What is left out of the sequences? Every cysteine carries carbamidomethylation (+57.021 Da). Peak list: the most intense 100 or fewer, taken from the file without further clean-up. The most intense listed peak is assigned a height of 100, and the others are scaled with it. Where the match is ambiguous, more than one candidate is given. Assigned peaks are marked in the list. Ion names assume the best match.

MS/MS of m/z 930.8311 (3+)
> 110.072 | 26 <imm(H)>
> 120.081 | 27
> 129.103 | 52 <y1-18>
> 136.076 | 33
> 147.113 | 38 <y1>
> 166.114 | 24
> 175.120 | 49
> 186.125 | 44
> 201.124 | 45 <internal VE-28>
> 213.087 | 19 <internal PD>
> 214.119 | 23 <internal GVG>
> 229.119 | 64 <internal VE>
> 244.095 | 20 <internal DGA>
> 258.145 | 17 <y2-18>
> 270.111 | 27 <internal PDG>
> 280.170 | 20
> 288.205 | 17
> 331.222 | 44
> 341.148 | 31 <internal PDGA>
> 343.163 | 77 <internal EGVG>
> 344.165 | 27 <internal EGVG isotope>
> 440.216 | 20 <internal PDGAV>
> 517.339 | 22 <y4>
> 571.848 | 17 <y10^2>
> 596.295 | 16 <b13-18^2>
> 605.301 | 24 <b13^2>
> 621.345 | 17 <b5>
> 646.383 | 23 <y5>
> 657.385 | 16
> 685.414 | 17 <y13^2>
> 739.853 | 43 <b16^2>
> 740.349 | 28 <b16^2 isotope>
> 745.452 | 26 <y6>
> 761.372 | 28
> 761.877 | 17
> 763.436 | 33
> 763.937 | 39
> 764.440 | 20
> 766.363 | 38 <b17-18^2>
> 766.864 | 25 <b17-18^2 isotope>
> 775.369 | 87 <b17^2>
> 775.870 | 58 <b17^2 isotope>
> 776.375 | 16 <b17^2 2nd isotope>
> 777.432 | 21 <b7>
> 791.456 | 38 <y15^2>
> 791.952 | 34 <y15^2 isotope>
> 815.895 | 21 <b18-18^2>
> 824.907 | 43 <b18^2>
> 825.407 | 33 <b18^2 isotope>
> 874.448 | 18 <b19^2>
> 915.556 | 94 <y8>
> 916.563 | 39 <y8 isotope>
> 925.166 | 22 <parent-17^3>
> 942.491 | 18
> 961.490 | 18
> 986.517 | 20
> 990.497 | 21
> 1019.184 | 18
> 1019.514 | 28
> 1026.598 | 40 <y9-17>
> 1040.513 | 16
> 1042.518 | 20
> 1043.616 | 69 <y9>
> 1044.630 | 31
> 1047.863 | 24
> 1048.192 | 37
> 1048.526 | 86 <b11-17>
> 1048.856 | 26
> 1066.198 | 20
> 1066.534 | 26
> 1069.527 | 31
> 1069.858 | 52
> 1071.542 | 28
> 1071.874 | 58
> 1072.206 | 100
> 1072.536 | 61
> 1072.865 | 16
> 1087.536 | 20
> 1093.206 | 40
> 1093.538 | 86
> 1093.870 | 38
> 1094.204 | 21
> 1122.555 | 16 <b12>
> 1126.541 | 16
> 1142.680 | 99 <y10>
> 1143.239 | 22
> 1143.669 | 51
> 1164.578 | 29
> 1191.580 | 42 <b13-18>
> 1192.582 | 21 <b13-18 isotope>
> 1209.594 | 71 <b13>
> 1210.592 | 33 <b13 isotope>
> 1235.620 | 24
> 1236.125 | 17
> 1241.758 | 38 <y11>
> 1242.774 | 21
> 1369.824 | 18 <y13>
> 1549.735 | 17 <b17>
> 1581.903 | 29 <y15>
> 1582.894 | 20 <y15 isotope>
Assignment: [Acetyl]-KALHEGVGSGSGSPDGAVVQGLVEKLEK (80%); other (20%)
Precursor neutral mass: 2789.471 Da

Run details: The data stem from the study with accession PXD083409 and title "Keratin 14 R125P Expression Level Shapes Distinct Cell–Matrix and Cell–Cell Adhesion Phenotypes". The sample was sourced from Homo sapiens. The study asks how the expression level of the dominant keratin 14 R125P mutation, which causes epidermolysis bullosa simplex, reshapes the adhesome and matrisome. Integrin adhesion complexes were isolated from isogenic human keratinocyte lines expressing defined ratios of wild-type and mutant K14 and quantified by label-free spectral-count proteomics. Cells grown 72 h, crosslinked with DTBP, lysed in RIPA, cell bodies washed off, adhesion complexes scraped, acetone-precipitated, in-gel trypsin digested; nanoLC-MS/MS (UltiMate 3000, Q Exactive HF, 60 min gradient), Mascot/Scaffold spectral counting. Recorded for this sample: material: integrin adhesion complexes from keratinocytes; time: 72 h culture; extract: DTBP-crosslinked integrin adhesion complex isolation, in-gel trypsin digestion. Digestion enzyme: trypsin. The data come from Q Exactive HF.